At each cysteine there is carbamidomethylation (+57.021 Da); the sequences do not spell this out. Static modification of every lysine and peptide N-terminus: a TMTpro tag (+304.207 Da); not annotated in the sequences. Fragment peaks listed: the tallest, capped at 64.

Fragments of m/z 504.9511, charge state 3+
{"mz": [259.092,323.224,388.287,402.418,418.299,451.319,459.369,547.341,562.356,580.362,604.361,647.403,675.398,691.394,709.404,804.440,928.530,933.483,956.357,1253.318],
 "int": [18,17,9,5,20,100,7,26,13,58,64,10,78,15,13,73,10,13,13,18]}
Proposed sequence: LEGAEEEK
Certainty: high, 99%
Chemical formula: C53[13C]14H111N11[15N]4O23; Monoisotopic mass: 1511.8328 Da; Share of listed intensity explained: 86%; Backbone bonds with an ion: 7 of 7; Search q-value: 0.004; From protein: SWI/SNF complex subunit SMARCC1 (SMARCC1, Q92922); Protein positions: 773-780; Organism: Homo sapiens; Precursor neutral mass: 1511.831 Da; Residues whose order the peaks leave open: none
Labelled peaks: 451.319 = y1 | 580.362 = y2 | 709.404 = y3 | 418.299 = b1 | 547.341 = b2 | 604.361 = b3 | 675.398 = b4 | 804.440 = b5 | 933.483 = b6 | 562.356 = y2-H2O | 691.394 = y3-H2O | 647.403 = a4 | 259.092 = int. EE

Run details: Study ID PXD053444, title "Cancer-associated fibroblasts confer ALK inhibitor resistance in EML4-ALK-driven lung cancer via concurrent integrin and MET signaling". The sample was prepared from Homo sapiens. Urea lysis, reduction/alkylation, Lys-C digestion, TMTpro 16-plex labelling, pooling, high-pH reversed-phase fractionation into 24 concatenated fractions; nanoLC C18 120-min gradient, Q Exactive HF-X, top-20 DDA. Conditions of this sample: run type: fraction series; extract: whole proteome (no phospho-enrichment); tmt channels: vehicle (DMSO) or ALK inhibitor (AL1), monoculture or coculture with fibroblasts, 4 replicates each; fraction: 06.